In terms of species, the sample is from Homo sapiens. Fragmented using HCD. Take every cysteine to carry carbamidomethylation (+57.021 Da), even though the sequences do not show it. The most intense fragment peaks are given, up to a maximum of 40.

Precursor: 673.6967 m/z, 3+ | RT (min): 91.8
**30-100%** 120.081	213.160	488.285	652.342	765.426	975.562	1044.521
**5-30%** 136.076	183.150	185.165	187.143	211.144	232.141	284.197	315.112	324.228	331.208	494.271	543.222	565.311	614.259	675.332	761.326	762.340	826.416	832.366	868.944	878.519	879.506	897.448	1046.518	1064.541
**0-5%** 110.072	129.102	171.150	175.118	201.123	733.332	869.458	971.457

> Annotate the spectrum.
y1+ +R at 175.118; y2+ +G at 232.141; y3+ +V at 331.208; y4+ +Y at 494.271; y5+ +A at 565.311; y6+ +S at 652.342; y7+ +L at 765.426; y8+ +L at 878.519; y9+ +P at 975.562; y9++ at 488.285; b2+ +VL at 213.160; b3+ +A at 284.197; b8+ at 826.416; b9+ +A at 897.448; b10+ +F at 1044.521; a2+ at 185.165; a9+ at 869.458; PL-CO internal at 183.150; LS internal at 201.123; PL internal at 211.144; PGC internal at 315.112; PLL internal at 324.228; PGCLD internal at 543.222; PGCLDA internal at 614.259; immonium F at 120.081; immonium Y at 136.076

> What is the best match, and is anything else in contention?
VLAPGCLDAFPLLSAYVGR
Reliability: 99%

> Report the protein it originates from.
Glutathione S-transferase P (GSTP1, P09211), residues 165 to 183.